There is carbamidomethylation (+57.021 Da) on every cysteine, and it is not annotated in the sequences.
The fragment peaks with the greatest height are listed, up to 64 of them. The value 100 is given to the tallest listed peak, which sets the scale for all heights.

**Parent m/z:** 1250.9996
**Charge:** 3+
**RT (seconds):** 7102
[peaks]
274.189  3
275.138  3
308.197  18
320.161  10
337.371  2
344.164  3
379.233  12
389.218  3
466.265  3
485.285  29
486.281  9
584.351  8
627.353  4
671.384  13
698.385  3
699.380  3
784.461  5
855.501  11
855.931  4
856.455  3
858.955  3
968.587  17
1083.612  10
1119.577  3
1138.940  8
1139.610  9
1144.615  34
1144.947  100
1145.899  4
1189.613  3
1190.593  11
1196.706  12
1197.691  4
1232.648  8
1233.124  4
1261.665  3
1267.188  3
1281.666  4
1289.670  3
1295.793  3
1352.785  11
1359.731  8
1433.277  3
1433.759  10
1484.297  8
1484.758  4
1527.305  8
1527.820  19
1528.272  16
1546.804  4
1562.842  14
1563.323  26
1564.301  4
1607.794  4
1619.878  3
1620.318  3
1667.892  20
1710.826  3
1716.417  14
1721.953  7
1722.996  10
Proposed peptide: TAFPPIASTFGQATRPSPSDLQQGVLDLALSVPNVR [99%]
Share of listed intensity explained: 65%
Bond coverage: 20 of 35
From protein: Isoquinoline 1-oxidoreductase, beta subunit (iorB, Q1D2Y3)
Protein positions: 470-505
Species: Myxococcus xanthus
Order not fixed by the main ion series: T1-F3, P5-I6, S8-T9, G11-Q12, T14-R15, P16-Q23, P33-N34, V35-R36
Peak identities: 274.189: y_2, 308.197: internal PPI, 320.161: b_3, 379.233: internal PPIA, 466.265: internal PPIAS, 485.285: y_4, 584.351: y_5, 627.353: b_6, 671.384: y_6, 698.385: b_7, 784.461: y_7, 855.501: y_8, 968.587: y_9, 1083.612: y_10, 1144.615: y_33^3, 1144.947: y_33^3+i, 1196.706: y_11, 1261.665: a_13, 1267.188: y_24^2, 1289.670: b_13, 1295.793: y_12, 1352.785: y_13, 1359.731: y_26^2, 1433.277: y_27^2, 1527.305: y_29^2, 1546.804: b_15, 1562.842: y_30^2, 1667.892: y_32^2, 1716.417: y_33^2

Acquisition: The specimen is from Myxococcus xanthus DK 1622. Digestion: trypsin. Instrument of acquisition: Q Exactive.